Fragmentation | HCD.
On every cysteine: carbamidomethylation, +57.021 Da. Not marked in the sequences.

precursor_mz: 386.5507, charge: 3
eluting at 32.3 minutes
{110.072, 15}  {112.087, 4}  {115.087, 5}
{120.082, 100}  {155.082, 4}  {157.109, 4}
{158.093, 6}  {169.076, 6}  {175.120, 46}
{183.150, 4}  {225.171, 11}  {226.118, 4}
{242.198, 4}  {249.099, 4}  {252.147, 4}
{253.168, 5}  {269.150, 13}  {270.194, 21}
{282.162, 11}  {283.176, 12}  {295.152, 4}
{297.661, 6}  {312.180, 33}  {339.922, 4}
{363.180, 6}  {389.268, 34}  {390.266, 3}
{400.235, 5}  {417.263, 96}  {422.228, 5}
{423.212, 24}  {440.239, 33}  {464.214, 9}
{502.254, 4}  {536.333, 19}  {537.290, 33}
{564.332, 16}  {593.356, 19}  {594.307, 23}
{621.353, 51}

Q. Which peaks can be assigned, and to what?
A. 110.072 immonium H | 112.087 immonium R-NH3 | 120.082 immonium F | 155.082 int. GP | 157.109 y1-H2O | 158.093 y1-NH3 | 175.120 y1 | 226.118 int. PQ | 242.198 a2 | 253.168 b2-NH3 | 269.150 y4^2 | 270.194 b2 | 295.152 y2-NH3 | 297.661 y5^2 | 312.180 y2 | 363.180 int. PQH | 389.268 a3 | 400.235 b3-NH3 | 417.263 b3 | 422.228 y3-H2O | 423.212 y3-NH3 | 440.239 y3 | 537.290 y4 | 564.332 b4 | 593.356 a5 | 621.353 b5

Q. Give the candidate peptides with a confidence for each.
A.
  RLFFGPQHR [almost certain]

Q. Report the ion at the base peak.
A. The peak at m/z 120.082 is the ion immonium F, which here means the immonium ion of phenylalanine.

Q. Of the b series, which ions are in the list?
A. b2, b3, b4 and b5.